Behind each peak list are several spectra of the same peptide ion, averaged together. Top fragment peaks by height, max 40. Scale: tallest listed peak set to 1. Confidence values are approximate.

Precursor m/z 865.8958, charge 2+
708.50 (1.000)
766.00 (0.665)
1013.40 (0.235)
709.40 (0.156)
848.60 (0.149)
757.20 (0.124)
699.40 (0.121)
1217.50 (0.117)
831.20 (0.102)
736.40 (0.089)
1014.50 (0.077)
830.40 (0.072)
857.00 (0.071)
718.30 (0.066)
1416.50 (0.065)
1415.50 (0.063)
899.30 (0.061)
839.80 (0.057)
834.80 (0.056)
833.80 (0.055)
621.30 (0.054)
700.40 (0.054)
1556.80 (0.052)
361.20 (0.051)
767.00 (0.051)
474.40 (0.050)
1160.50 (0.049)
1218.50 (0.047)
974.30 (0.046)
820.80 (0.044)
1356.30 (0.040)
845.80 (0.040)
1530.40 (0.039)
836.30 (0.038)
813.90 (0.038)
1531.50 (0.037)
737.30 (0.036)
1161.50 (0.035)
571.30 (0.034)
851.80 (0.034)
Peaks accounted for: 361.20 = y2+ | 474.40 = y3+ | 571.30 = b6+ | 621.30 = y4+ | 699.40 = y11-H2O++ | 708.50 = y11++ | 736.40 = y5+ | 737.30 = y5+ iso1 | 757.20 = y12-H2O++ or y12-NH3++ | 766.00 = y12++ | 857.00 = precursor-H2O++ | 899.30 = y6+ | 1013.40 = y7+ | 1014.50 = y7+ iso1 | 1160.50 = y8+ | 1161.50 = y8+ iso1 | 1217.50 = y9+ | 1218.50 = y9+ iso1 | 1415.50 = y11+ | 1416.50 = y11+ iso1 | 1556.80 = b13+
Proposed peptide: SIDPTGFNYDM[Oxidation]LWR [near certain]
Modified residues: oxidation on M11
Formula: C78H111N19O24S
Calculated mass: 1729.7770 Da
Share of listed intensity explained: 73%
Bonds covered: 11 of 13
Species: Schizosaccharomyces pombe
Stretches of unproven order: S1-I2, P4-T5

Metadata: The sample was sourced from Schizosaccharomyces pombe. The technique used to fragment the peptides was CID. Fragment m/z values are accurate only to about 0.5.